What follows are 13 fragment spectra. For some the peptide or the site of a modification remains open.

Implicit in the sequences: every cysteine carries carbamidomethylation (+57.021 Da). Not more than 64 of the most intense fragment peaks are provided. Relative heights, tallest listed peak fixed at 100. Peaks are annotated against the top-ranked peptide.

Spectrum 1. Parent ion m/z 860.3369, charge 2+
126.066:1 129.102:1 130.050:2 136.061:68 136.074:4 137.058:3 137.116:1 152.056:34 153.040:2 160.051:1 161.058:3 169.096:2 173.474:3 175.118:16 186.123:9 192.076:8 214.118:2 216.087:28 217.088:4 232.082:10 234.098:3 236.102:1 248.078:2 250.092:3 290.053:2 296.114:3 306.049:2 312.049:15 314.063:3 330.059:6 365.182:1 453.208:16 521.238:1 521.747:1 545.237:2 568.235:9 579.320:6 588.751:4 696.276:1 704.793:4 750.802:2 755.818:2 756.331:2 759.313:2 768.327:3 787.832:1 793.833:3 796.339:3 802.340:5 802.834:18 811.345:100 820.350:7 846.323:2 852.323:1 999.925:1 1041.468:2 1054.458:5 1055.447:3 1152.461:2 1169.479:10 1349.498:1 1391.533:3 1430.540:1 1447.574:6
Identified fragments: 136.074: Y immonium | 175.118: y1 | 186.123: a2 | 214.118: b2 | 453.208: y3 | 545.237: y8^2+ | 568.235: y4 | 588.751: y9^2+ | 704.793: y11-98^2+ | 811.345: precursor-98^2+ | 846.323: y6 | 1054.458: b9-98 | 1055.447: b9-98 13C | 1169.479: b10-98 | 1430.540: b11 | 1447.574: b12-98
Putative peptide: NVYS[Phospho]SSRYDDYDR
Est. probability: 90%
Competing matches: NVYSS[Phospho]SRYDDYDR 5%
These differ only in where the modification sits.

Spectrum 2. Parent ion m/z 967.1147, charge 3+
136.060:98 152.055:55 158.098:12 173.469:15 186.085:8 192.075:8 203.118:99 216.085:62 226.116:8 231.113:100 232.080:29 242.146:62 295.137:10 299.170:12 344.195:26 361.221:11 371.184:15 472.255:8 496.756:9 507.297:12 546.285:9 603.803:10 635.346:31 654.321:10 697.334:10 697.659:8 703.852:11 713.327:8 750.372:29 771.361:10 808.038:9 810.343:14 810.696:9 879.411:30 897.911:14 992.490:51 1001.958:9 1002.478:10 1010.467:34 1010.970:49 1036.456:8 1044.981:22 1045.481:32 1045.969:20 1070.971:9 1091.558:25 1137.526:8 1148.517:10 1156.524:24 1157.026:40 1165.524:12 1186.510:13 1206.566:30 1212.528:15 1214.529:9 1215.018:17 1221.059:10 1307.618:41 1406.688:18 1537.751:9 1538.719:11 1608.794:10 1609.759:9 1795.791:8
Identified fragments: 186.085: int QG | 203.118: a2 | 226.116: int PQ | 231.113: b2 | 242.146: y2 | 299.170: int IQG | 344.195: b3 | 371.184: y3 | 472.255: b4 | 496.756: y8^2+ | 507.297: y4 | 546.285: y9^2+ | 603.803: y10^2+ | 635.346: y5 | 654.321: y11^2+ | 703.852: y12^2+ | 713.327: b7 | 750.372: y6 | 879.411: y7 | 897.911: y16^2+ | 992.490: y8 | 1001.958: y18-17^2+ | 1010.467: y18^2+ | 1010.970: y18^2+ 13C | 1044.981: y19-98^2+ | 1045.481: y19-98^2+ 13C | 1045.969: y19-98^2+ 13C2 | 1091.558: y9 | 1137.526: y20^2+ | 1165.524: y22-98^2+ | 1206.566: y10 | 1214.529: y22^2+ | 1215.018: y22^2+ 13C | 1307.618: y11 | 1406.688: y12 | 1537.751: y13 | 1608.794: y14
Putative peptide: MVIQGPSS[Phospho]PQGEAMVTDVLEDQK[Label:13C(6)15N(2)]EGR[Label:13C(6)15N(4)]
Est. probability: 95%

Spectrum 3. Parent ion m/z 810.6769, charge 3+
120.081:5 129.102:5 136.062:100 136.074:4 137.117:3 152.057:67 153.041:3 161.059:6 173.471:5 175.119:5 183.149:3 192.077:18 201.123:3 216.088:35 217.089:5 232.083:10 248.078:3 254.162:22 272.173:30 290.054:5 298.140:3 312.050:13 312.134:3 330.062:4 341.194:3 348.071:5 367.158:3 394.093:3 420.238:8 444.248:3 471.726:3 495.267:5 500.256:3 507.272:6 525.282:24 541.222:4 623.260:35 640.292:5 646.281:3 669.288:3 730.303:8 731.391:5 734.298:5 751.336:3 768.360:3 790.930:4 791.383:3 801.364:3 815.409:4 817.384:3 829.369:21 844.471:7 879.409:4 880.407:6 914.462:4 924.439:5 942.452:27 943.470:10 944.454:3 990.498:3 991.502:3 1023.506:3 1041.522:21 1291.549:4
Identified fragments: 175.119: y1 | 254.162: b2 | 272.173: y2 | 312.134: y5^2+ | 341.194: y3-98 | 367.158: y6-18^2+ | 420.238: b4-98 | 471.726: b8^2+ | 525.282: y5-98 | 623.260: y5 | 646.281: y11-98^2+ | 730.303: b6 | 731.391: b7-98 | 734.298: y6-17 | 751.336: y6 | 791.383: b14-98^2+ | 801.364: y13^2+ | 829.369: b7 | 844.471: b8-98 | 914.462: a8 | 924.439: b8-18 | 942.452: b8 | 943.470: b8 13C | 1023.506: b9-18 | 1041.522: b9 | 1291.549: y11-98
Putative peptide: RPPS[Phospho]PDVIVLS[Phospho]DNEQPSS[Phospho]PR
Est. probability: 95%
Competing matches: RPPS[Phospho]PDVIVLS[Phospho]DNEQPS[Phospho]SPR 5%
These differ only in where the modification sits.

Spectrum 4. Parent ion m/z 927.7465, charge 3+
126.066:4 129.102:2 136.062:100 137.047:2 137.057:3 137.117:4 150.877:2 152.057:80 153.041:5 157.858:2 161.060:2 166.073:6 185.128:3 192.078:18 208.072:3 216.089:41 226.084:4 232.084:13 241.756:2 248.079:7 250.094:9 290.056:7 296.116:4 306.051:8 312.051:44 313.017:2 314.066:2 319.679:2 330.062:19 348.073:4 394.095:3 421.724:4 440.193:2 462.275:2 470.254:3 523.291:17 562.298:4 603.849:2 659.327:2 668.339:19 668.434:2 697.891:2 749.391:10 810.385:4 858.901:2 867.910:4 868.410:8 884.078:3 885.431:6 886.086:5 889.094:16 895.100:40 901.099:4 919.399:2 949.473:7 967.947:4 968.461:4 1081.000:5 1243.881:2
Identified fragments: no ion series assigned
Putative peptide: no confident match

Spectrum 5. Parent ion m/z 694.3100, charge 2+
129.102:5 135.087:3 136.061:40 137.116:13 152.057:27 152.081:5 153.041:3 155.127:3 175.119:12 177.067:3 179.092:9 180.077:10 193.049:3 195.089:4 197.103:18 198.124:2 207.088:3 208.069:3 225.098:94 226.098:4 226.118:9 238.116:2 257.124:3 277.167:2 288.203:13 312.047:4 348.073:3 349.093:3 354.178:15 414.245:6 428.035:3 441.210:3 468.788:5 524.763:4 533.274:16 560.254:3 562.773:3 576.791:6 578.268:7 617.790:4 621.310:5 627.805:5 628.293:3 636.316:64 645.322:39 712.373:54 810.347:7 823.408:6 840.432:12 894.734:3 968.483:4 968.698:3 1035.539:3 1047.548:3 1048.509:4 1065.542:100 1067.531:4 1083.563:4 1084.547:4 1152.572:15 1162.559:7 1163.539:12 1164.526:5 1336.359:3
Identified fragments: 175.119: y1 | 197.103: a2 | 198.124: int PQ-28 | 207.088: b2-18 | 225.098: b2 | 226.098: b2 13C | 226.118: int PQ | 257.124: int QQ | 288.203: y2 | 354.178: int PQQ | 414.245: y4-98 | 441.210: int SPQQ | 533.274: y10-98^2+ | 560.254: b5-18 | 576.791: y11-98^2+ | 578.268: b5 | 645.322: precursor-98^2+ | 712.373: y7-98 | 810.347: y7 | 840.432: y8-98 | 968.483: y9-98 | 1065.542: y10-98 | 1152.572: y11-98
Putative peptide: HSPQQPSNGS[Phospho]LR
Est. probability: 85%
Competing matches: HSPQQPS[Phospho]NGSLR 15%
These differ only in where the modification sits.

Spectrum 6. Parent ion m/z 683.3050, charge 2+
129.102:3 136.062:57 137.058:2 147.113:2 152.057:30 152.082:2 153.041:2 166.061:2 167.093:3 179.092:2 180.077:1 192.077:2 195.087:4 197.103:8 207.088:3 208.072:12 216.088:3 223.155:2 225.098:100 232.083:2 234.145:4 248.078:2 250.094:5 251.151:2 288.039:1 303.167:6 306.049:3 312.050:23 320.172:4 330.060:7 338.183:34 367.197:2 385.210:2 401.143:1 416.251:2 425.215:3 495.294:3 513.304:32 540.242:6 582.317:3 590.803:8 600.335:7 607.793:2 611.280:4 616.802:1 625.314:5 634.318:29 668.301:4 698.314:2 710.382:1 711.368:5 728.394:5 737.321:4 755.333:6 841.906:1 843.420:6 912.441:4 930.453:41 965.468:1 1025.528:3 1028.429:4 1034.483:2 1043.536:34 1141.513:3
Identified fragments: 129.102: y1-18 | 147.113: y1 | 197.103: a2 | 207.088: b2-18 | 223.155: int HI-28 | 225.098: b2 | 234.145: y2 | 251.151: int HI | 303.167: y3-98 | 320.172: b3-18 | 338.183: b3 | 401.143: y3 | 416.251: y4-98 | 425.215: b4 | 513.304: y5-98 | 540.242: b5 | 590.803: y11-98^2+ | 600.335: y6-98 | 611.280: y5 | 634.318: precursor-98^2+ | 668.301: b6 | 698.314: y6 | 728.394: y7-98 | 737.321: b7-18 | 755.333: b7 | 843.420: y8-98 | 930.453: y9-98 | 965.468: b9 | 1028.429: y9 | 1034.483: b10-98 | 1043.536: y10-98 | 1141.513: y10
Putative peptide: SHISDQSPLS[Phospho]SK
Est. probability: 90%
Competing matches: SHISDQSPLSS[Phospho]K 5%
These differ only in where the modification sits.

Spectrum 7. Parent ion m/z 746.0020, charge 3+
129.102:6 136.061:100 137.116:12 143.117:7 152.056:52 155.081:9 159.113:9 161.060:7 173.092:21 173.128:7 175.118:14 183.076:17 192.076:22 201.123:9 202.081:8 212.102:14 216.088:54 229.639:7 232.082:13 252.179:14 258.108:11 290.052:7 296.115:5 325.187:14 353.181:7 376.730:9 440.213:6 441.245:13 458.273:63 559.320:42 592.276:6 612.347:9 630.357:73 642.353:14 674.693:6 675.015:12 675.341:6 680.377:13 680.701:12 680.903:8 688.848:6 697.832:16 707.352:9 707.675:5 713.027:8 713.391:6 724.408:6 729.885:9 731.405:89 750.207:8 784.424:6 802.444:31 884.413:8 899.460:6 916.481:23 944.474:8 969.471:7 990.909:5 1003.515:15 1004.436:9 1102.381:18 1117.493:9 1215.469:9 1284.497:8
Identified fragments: 173.092: a2 | 173.128: int LS-28 | 175.118: y1 | 183.076: b2-18 | 201.123: int LS | 202.081: int SN | 229.639: y4^2+ | 258.108: b3 | 353.181: b4-18 | 440.213: b5-98 | 441.245: y4-17 | 458.273: y4 | 559.320: y5 | 612.347: y6-18 | 630.357: y6 | 713.391: y7-18 | 731.405: y7 | 784.424: y8-18 | 802.444: y8 | 884.413: y17-98^2+ | 899.460: y9-17 | 916.481: y9 | 969.471: y19-98^2+ | 1003.515: y10 | 1102.381: b10-18 | 1215.469: b11-18
Putative peptide: EAGLS[Phospho]QSHDDLSNATATPSVR
Est. probability: 60%
Competing matches: EAGLSQS[Phospho]HDDLSNATATPSVR 35%
These differ only in where the modification sits.

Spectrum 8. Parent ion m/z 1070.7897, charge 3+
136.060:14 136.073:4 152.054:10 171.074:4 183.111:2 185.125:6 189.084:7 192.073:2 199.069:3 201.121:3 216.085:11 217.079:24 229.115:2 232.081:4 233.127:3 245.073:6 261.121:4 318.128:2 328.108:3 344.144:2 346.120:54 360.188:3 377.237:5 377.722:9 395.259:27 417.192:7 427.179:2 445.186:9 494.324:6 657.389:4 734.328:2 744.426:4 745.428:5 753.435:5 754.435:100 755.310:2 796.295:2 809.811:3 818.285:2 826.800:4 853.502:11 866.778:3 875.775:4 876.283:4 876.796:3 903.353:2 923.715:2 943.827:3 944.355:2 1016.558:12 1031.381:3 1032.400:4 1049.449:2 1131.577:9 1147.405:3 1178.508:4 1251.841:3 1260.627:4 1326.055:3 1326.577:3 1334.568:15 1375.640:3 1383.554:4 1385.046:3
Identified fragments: 136.073: Y immonium | 185.125: y1 | 189.084: a2 | 199.069: b2-18 | 201.121: int EV-28 | 217.079: b2 | 229.115: int EV | 233.127: int PY-28 | 245.073: int DE | 261.121: int PY | 318.128: a3 | 328.108: b3-18 | 344.144: int DEV | 346.120: b3 | 360.188: int YVP | 377.722: y6^2+ | 395.259: y3 | 417.192: a4 | 427.179: b4-18 | 445.186: b4 | 494.324: y4 | 657.389: y5 | 754.435: y6 | 796.295: b15^2+ | 853.502: y7 | 1016.558: y8 | 1031.381: b19-18^2+ | 1049.449: b11-98 | 1131.577: y9 | 1178.508: b12-98 | 1260.627: y10 | 1326.055: y23-18^2+ | 1326.577: y23-18^2+ 13C | 1334.568: y24-98^2+ | 1375.640: y11 | 1383.554: y24^2+
Putative peptide: TDEVPAGGSR[Label:13C(6)15N(4)]S[Phospho]EAEDEDDEDYVPYVPLR[Label:13C(6)15N(4)]
Est. probability: 50%
Competing matches: TDEVPAGGS[Phospho]R[Label:13C(6)15N(4)]SEAEDEDDEDYVPYVPLR[Label:13C(6)15N(4)] 45%
These differ only in where the modification sits.

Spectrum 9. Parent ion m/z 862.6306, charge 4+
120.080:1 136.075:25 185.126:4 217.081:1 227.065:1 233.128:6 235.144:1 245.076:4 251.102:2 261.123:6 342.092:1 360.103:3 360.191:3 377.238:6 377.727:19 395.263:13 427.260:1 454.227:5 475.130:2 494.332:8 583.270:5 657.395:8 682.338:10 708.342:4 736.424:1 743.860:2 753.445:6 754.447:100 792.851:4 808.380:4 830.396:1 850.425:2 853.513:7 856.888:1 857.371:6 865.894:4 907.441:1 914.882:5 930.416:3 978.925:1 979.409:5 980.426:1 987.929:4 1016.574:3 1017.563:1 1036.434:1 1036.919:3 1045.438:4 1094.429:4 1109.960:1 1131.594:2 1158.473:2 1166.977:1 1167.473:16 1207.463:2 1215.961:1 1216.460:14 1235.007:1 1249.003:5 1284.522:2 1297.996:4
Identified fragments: 136.075: Y immonium | 185.126: y1 | 217.081: int TD | 227.065: int DE-18 | 233.128: int PY-28 | 245.076: int DE | 261.123: int PY | 342.092: int DED-18 | 360.103: int DED | 360.191: int YVP | 377.727: y6^2+ | 395.263: y3 | 427.260: y7^2+ | 454.227: b4 | 475.130: int DEDD | 494.332: y4 | 583.270: b5 | 657.395: y5 | 682.338: b6 | 708.342: b14-98^2+ | 743.860: b15-98^2+ | 754.447: y6 | 792.851: b15^2+ | 808.380: b16-98^2+ | 850.425: b8 | 853.513: y7 | 857.371: b16^2+ | 865.894: b17-98^2+ | 907.441: b9 | 914.882: b17^2+ | 930.416: b18-98^2+ | 979.409: b18^2+ | 987.929: b19-98^2+ | 1016.574: y8 | 1017.563: y8 13C | 1036.919: b19^2+ | 1045.438: b20-98^2+ | 1094.429: b20^2+ | 1109.960: b21-98^2+ | 1131.594: y9 | 1167.473: b22-98^2+ | 1207.463: b22-18^2+ | 1216.460: b22^2+ | 1249.003: b23-98^2+ | 1297.996: b23^2+
Putative peptide: AR[Label:13C(6)15N(4)]TDEVPAGGS[Phospho]R[Label:13C(6)15N(4)]SEAEDEDDEDYVPYVPLR[Label:13C(6)15N(4)]
Est. probability: 55%
Competing matches: AR[Label:13C(6)15N(4)]TDEVPAGGSR[Label:13C(6)15N(4)]S[Phospho]EAEDEDDEDYVPYVPLR[Label:13C(6)15N(4)] 45%
These differ only in where the modification sits.

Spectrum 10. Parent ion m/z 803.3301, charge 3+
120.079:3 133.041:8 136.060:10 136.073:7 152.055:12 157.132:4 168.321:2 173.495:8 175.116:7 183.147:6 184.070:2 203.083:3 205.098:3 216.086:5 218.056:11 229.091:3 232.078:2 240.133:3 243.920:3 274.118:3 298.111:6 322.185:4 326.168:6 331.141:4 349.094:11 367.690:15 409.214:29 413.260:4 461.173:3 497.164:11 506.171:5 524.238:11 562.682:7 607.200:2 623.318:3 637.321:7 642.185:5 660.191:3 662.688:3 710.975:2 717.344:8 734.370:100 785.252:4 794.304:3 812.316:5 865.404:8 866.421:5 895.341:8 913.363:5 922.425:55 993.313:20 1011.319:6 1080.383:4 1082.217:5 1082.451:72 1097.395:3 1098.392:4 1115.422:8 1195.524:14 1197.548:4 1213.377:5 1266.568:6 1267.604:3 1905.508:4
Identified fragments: 120.079: F immonium | 133.041: C(cam) immonium | 136.073: Y immonium | 175.116: y1 | 203.083: int MA | 218.056: int CG | 229.091: b2 | 274.118: int IC | 298.111: b3-98 | 322.185: y2 | 326.168: int PLD | 331.141: int ICG | 349.094: int CGM | 367.690: y6^2+ | 409.214: y3 | 461.173: b4-98 | 524.238: y4 | 637.321: y5 | 642.185: b5-18 | 660.191: b5 | 717.344: y6-17 | 734.370: y6 | 812.316: b7-98 | 865.404: y7 | 866.421: y7 13C | 913.363: b8-98 | 922.425: y8 | 993.313: b8-18 | 1011.319: b8 | 1082.451: y9 | 1115.422: b10-98 | 1195.524: y10 | 1213.377: b10 | 1266.568: y11
Putative peptide: NNS[Phospho]YTSYTMAICGMPLDSFR
Est. probability: 95%

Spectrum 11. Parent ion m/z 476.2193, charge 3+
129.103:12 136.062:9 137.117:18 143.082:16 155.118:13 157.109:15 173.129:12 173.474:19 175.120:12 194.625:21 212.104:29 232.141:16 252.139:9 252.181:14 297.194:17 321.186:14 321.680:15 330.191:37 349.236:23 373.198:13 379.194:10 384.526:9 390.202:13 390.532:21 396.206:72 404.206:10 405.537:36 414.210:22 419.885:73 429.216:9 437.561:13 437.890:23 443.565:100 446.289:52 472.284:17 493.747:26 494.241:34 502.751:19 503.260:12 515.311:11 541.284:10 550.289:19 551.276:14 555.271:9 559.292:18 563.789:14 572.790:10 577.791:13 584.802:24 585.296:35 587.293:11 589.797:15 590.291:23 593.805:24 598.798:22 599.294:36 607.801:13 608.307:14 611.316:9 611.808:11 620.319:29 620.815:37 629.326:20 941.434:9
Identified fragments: 143.082: b2 | 157.109: y1-18 | 175.120: y1 | 194.625: y3^2+ | 212.104: b3-98 | 232.141: y2 | 252.139: y4^2+ | 321.186: y5-18^2+ | 321.680: y5-17^2+ | 330.191: y5^2+ | 373.198: y9^3+ | 379.194: y6-17^2+ | 443.565: precursor-98^3+ | 493.747: y8-18^2+ | 494.241: y8-17^2+ | 502.751: y8^2+ | 503.260: y8^2+ 13C | 550.289: y9-18^2+ | 559.292: y9^2+ | 593.805: y10-98^2+ | 629.326: y11-98^2+ | 941.434: b9-98
Putative peptide: AAS[Phospho]LTEDRDRGR
Est. probability: 85%
Competing matches: AASLT[Phospho]EDRDRGR 10%
These differ only in where the modification sits.

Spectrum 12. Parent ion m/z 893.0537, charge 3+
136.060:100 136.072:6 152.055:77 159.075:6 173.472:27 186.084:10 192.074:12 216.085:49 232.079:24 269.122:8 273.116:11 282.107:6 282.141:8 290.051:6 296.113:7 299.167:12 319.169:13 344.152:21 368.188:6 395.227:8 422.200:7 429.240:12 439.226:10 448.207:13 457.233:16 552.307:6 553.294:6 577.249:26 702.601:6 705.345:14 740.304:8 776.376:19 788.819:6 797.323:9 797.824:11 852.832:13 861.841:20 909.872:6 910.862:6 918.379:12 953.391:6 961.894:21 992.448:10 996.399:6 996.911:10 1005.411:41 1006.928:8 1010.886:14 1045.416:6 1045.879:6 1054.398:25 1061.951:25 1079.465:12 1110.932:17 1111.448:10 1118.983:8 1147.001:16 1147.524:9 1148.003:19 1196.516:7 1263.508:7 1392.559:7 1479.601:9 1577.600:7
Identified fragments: 159.075: b2 | 186.084: int QG | 269.122: b3-18 | 273.116: int SQG | 299.167: int QGL | 319.169: y3 | 344.152: b4 | 429.240: a5 | 439.226: b5-18 | 448.207: y4 | 457.233: b5 | 552.307: b6-18 | 553.294: b6-17 | 577.249: y5 | 705.345: y6 | 740.304: y14-98^2+ | 776.376: y7 | 797.323: y15-98^2+ | 797.824: y15-98^2+ 13C | 861.841: y16-98^2+ | 918.379: y17-98^2+ | 961.894: y18-98^2+ | 992.448: y9 | 1005.411: y19-98^2+ | 1010.886: y18^2+ | 1045.416: y19-18^2+ | 1045.879: y19-17^2+ | 1054.398: y19^2+ | 1061.951: y20-98^2+ | 1079.465: y10 | 1110.932: y20^2+ | 1111.448: y20^2+ 13C | 1147.001: y22-98^2+ | 1263.508: y12-98 | 1392.559: y13-98 | 1479.601: y14-98 | 1577.600: y14
Putative peptide: ASQGLLSSIENSES[Phospho]DSSEAKEEGSR
Est. probability: 75%
Competing matches: ASQGLLSSIENSESDS[Phospho]SEAKEEGSR 15%; ASQGLLSSIENS[Phospho]ESDSSEAKEEGSR 10%
These differ only in where the modification sits.

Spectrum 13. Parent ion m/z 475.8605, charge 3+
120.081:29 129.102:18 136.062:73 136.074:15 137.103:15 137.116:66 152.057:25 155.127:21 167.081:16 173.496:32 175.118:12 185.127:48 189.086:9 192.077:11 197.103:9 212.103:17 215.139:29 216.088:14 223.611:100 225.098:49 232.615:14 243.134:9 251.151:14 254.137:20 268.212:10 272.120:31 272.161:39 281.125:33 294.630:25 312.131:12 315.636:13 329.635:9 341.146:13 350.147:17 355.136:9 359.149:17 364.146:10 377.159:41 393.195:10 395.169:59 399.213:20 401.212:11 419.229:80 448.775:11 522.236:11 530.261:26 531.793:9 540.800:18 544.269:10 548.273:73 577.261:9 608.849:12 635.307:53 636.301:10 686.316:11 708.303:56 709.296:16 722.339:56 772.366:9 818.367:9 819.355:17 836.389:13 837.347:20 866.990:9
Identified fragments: 120.081: F immonium | 185.127: y1 | 197.103: a2 | 225.098: b2 | 272.161: y2 | 312.131: b3 | 364.146: int SEF | 395.169: b4-98 | 401.212: y3-18 | 419.229: y3 | 530.261: y4-18 | 548.273: y4 | 635.307: y5 | 636.301: y5 13C | 722.339: y6 | 818.367: y7-18 | 819.355: y7-17 | 836.389: y7
Putative peptide: HSST[Phospho]PNSSEFSR[Label:13C(6)15N(4)]
Est. probability: 80%
Competing matches: HSS[Phospho]TPNSSEFSR[Label:13C(6)15N(4)] 20%
These differ only in where the modification sits.

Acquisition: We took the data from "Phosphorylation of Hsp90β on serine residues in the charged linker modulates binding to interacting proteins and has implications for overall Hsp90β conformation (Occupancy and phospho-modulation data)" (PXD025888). The sample was prepared from Homo sapiens. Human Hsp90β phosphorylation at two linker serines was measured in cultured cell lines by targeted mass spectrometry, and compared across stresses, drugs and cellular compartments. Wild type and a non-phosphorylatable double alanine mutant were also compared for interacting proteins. Instrument | Orbitrap Fusion.